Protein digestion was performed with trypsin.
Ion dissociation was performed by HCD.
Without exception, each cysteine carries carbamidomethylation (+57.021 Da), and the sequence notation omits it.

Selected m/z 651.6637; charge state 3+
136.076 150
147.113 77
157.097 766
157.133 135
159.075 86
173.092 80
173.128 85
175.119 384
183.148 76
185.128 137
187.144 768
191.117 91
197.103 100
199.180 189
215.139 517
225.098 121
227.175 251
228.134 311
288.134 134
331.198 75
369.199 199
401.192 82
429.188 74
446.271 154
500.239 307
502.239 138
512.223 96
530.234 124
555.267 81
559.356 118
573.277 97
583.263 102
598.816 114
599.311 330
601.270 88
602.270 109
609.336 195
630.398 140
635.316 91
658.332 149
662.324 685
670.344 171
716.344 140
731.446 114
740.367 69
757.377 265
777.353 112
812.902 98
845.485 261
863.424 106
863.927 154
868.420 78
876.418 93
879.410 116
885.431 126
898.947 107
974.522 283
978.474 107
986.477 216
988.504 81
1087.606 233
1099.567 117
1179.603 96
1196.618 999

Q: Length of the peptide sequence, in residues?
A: The peptide has 18 residues.

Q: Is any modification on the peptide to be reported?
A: Yes, this peptide has carbamylation on the N-terminus.

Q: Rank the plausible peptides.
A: (carb)-LATGFSHPLTQSAVMGHR, 0.99

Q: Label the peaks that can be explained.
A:
1196.62  b11
187.14  int(LT-CO)
157.10  b1
215.14  int(LT)
175.12  y1
599.31  y5
228.13  b2
500.24  y4
986.48  y9
369.20  y3
670.34  y6
863.93  y16 2+ iso1
658.33  y12-H2O 2+
885.43  y8
225.10  int(SH)
1099.57  y10
898.95  y17 2+
863.42  y16 2+
197.10  int(SH-CO)
812.90  y15 2+
1179.60  y11-NH3
159.08  int(TG)
173.09  int(AT)
429.19  int(GFSH)

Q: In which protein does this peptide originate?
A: Cytochrome b-245 chaperone 1 (CYBC1, Q9BQA9), residues 130 to 147.

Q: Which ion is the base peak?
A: At m/z 1196.618 the ion is b11, which denotes the first 11 residues (LATGFSHPLTQ), charge 1+.

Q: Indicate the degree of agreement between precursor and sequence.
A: Expected m/z 651.6635; deviation +0.3 ppm.

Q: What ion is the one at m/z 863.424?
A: The ion y16 2+ gives the peak at m/z 863.424; it corresponds to the last 16 residues (TGFSHPLTQSAVMGHR), charge 2+.